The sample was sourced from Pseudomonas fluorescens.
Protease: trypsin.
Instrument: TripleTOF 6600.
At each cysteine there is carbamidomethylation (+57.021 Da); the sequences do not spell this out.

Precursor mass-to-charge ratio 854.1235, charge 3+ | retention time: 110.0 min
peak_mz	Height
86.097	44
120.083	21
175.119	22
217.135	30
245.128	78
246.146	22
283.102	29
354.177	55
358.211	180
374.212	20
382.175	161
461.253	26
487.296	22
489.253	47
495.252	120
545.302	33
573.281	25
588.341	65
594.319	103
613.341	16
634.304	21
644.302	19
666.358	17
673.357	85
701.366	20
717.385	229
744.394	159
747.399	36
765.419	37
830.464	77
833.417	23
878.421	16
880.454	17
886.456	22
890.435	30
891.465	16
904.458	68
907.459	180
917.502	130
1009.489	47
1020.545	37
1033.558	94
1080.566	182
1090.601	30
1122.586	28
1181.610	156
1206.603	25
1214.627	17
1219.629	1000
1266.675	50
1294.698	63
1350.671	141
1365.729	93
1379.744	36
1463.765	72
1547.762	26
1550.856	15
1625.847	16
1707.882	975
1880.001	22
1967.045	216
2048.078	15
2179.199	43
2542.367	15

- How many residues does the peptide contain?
  24 residues.

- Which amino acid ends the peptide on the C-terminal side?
  Residue: arginine (R).

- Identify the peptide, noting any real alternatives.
  [-17.0265]-QNGVLVSVETGKALTYSLETLQAR
Reliability: 99%

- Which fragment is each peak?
  175.12 y1 | 374.21 y3 | 487.30 y4 | 588.34 y5 | 717.39 y6 | 830.46 y7 | 917.50 y8 | 1080.57 y9 | 1181.61 y10 | 1294.70 y11 | 1365.73 y12 | 1550.86 y14 | 1880.00 y17 | 1967.05 y18 | 1033.56 y19^2+ | 2179.20 y20 | 283.10 b3 | 382.18 b4 | 495.25 b5 | 594.32 b6 | 1266.68 b13 | 1379.74 b14 | 2048.08 y19-H2O | 891.47 b9-H2O | 1463.77 b15-NH3 | 1625.85 b16-H2O | 354.18 a4 | 86.10 immonium L/I

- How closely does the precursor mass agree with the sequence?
  Calculated m/z 854.1254 implies an error of -2.2 ppm.